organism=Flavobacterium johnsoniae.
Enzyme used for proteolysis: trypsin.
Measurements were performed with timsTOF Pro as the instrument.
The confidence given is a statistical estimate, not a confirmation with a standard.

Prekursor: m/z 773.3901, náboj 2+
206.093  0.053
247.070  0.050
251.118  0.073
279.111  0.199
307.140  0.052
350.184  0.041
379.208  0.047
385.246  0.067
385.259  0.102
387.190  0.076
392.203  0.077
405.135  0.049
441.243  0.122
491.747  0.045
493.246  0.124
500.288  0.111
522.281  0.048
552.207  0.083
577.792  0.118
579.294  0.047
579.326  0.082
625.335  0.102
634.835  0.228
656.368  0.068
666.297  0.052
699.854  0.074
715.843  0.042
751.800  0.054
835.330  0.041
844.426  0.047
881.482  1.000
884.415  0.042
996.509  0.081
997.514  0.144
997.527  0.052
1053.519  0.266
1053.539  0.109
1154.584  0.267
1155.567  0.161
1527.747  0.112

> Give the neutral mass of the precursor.
1544.766 Da, obtained as 2 × (m/z − 1.00728).

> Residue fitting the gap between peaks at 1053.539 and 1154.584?
Spacing 101.045 -> threonine (T), residue mass 101.048.

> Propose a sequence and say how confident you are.
FMITGDPGQVDLPR
Estimated confidence: 99%

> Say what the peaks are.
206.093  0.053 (?)
247.070  0.050 (?)
251.118  0.073 (a2+)
279.111  0.199 (b2+)
307.140  0.052 (?)
350.184  0.041 (?)
379.208  0.047 (?)
385.246  0.067 (?)
385.259  0.102 (y3+)
387.190  0.076 (int(ITGD))
392.203  0.077 (b3+)
405.135  0.049 (?)
441.243  0.122 (y8++)
491.747  0.045 (?)
493.246  0.124 (b4+)
500.288  0.111 (y4+)
522.281  0.048 (?)
552.207  0.083 (?)
577.792  0.118 (y11++)
579.294  0.047 (?)
579.326  0.082 (?)
625.335  0.102 (y12-H2O++)
634.835  0.228 (?)
656.368  0.068 (?)
666.297  0.052 (?)
699.854  0.074 (y13++)
715.843  0.042 (?)
751.800  0.054 (?)
835.330  0.041 (?)
844.426  0.047 (?)
881.482  1.000 (y8+)
884.415  0.042 (?)
996.509  0.081 (y9+)
997.514  0.144 (?)
997.527  0.052 (?)
1053.519  0.266 (?)
1053.539  0.109 (y10+)
1154.584  0.267 (y11+)
1155.567  0.161 (?)
1527.747  0.112 (?)

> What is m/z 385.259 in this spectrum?
m/z 385.259 corresponds to y3+, i.e. the last 3 residues (LPR), charge 1+.

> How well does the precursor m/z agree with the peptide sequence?
Error 0.0 ppm vs. calculated m/z 773.3901.

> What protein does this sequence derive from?
PhoH-like protein (BKM63_18855, A0A1J7BQD5), residues 254 to 267 (not unique: other genes encoding it, 1).

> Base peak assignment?
m/z 881.482, ion y8+, the last 8 residues (PGQVDLPR), charge 1+.